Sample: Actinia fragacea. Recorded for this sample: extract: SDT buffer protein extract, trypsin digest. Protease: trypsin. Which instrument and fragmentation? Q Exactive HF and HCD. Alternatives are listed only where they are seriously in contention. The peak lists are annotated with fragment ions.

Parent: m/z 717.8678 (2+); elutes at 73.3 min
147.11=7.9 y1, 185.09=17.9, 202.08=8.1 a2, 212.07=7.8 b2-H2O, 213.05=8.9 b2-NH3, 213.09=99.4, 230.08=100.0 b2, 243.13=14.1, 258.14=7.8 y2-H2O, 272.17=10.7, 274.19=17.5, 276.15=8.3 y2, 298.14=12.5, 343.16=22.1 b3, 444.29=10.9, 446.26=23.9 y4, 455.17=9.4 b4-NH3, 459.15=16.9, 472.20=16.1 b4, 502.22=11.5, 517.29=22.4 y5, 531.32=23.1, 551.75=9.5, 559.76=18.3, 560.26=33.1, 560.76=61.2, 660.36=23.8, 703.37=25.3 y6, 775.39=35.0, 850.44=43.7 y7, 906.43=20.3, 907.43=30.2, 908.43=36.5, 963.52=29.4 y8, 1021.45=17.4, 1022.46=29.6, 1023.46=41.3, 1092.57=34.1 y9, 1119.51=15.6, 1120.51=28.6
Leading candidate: DNIEIFWAGIEK (prob. 0.99)
Chemical formula: C67H99N15O20; Error: +1.4 ppm; Intensity explained: 37%; Neutral mass: 1433.721 Da; Termini: one end was not made by the enzyme; Order taken from the database: D1-N2, G9-I10